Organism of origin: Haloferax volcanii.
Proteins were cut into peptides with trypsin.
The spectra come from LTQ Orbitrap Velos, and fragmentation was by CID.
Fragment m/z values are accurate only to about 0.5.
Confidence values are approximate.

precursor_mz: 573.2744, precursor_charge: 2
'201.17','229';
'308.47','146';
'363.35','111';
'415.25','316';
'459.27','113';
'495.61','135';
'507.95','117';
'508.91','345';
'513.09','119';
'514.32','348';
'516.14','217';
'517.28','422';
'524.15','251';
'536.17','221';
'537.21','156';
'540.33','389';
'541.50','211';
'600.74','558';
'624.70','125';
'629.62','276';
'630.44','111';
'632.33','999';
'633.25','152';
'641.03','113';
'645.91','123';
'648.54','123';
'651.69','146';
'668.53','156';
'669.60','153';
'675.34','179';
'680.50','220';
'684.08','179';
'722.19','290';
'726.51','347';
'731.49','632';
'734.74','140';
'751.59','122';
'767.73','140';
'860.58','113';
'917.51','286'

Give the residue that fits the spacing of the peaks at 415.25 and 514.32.
The match is valine (V): gap 99.07, residue mass 99.07.

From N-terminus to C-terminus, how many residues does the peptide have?
11 residues.

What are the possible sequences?
* DLGEVDPASSR | 0.99

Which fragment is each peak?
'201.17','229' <a2>;
'308.47','146' <?>;
'363.35','111' <?>;
'415.25','316' <b4>;
'459.27','113' <y9 2+>;
'495.61','135' <?>;
'507.95','117' <?>;
'508.91','345' <?>;
'513.09','119' <?>;
'514.32','348' <b5>;
'516.14','217' <?>;
'517.28','422' <y5>;
'524.15','251' <?>;
'536.17','221' <?>;
'537.21','156' <?>;
'540.33','389' <?>;
'541.50','211' <?>;
'600.74','558' <?>;
'624.70','125' <?>;
'629.62','276' <?>;
'630.44','111' <?>;
'632.33','999' <y6>;
'633.25','152' <y6 iso1>;
'641.03','113' <?>;
'645.91','123' <?>;
'648.54','123' <?>;
'651.69','146' <?>;
'668.53','156' <?>;
'669.60','153' <?>;
'675.34','179' <?>;
'680.50','220' <?>;
'684.08','179' <?>;
'722.19','290' <?>;
'726.51','347' <b7>;
'731.49','632' <y7>;
'734.74','140' <?>;
'751.59','122' <?>;
'767.73','140' <?>;
'860.58','113' <y8>;
'917.51','286' <y9>

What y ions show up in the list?
y5, y6, y7, y8 and y9.

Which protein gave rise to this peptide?
PQQ-binding-like beta-propeller repeat protein (JK351_02995, A0A8T5BY73), residues 11 to 21; number of other genes with the same peptide: 2.